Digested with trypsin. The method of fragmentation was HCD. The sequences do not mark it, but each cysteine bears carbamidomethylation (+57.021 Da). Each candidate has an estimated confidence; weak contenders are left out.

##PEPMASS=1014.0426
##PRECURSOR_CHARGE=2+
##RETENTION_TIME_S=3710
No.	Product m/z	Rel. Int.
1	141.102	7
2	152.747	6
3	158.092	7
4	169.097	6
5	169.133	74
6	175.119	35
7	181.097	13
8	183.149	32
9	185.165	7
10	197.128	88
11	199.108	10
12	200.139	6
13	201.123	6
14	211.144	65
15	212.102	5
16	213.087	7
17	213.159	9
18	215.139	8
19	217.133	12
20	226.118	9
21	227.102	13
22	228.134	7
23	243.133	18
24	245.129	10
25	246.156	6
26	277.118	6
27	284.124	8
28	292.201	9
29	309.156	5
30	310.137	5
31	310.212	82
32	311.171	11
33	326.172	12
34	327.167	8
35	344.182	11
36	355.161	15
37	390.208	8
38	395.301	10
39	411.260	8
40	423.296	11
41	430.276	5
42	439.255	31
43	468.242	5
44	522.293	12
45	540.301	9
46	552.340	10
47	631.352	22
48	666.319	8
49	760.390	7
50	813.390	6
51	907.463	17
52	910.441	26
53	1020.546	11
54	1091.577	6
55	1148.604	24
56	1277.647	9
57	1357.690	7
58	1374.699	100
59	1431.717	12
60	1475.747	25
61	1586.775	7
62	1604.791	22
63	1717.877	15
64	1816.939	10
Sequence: unidentified